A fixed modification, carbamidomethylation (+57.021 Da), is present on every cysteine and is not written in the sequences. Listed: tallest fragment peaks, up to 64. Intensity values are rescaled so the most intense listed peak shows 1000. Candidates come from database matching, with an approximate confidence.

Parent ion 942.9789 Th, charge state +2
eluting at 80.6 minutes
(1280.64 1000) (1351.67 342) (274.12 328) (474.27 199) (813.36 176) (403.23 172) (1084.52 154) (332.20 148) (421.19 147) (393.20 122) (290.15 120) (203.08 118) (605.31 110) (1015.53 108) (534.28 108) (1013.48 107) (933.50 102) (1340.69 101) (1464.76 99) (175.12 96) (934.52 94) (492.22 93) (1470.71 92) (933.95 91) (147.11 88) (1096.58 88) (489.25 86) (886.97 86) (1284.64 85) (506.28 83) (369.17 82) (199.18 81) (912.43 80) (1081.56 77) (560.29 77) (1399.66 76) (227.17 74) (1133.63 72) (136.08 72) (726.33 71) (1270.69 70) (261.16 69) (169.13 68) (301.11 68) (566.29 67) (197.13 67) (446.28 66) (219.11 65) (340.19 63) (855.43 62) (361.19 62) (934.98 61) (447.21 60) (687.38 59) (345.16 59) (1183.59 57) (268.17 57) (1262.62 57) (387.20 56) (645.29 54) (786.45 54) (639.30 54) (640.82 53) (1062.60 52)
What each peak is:
| m/z | ion |
|---|---|
| 147.11 | y1 |
| 639.30 | y5 |
| 726.33 | y6 |
| 813.36 | y7 |
| 912.43 | y8 |
| 1013.48 | y9 |
| 1084.52 | y10 |
| 1183.59 | y11 |
| 1280.64 | y12 |
| 640.82 | y12²⁺ |
| 1351.67 | y13 |
| 1464.76 | y14 |
| 203.08 | b2 |
| 274.12 | b3 |
| 421.19 | b4 |
| 534.28 | b5 |
| 605.31 | b6 |
| 1262.62 | y12-H2O |
| 393.20 | a4 |
| 506.28 | a5 |
| 169.13 | int. PV-CO |
| 197.13 | int. PV |
| 219.11 | int. AF |
| 261.16 | int. FL |
| 268.17 | int. APV |
| 290.15 | int. AAF |
| 332.20 | int. AFL |
| 403.23 | int. AAFL |
Candidate: MAAFLAPVATVSSSEFEK, 0.99
Modifications: none | Monoisotopic mass: 1883.9339 Da | Intensity explained: 59% | Bond coverage: 13 of 17 | Precursor neutral mass: 1883.943 Da
Likely co-fragmented peptide: QGDIADGMYFVEQGVVR, charge 2, m/z 942.45; its peaks: y1 175.12, b3 301.11, y6 687.38, y7 786.45, y9 1096.58, y11 1284.64, y12 1399.66, y13 1470.71

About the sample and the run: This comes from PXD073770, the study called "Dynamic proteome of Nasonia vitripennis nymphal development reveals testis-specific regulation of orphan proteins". Sample organism: Nasonia vitripennis. Peptides were produced with trypsin as the protease. Instrument of acquisition: Q Exactive HF.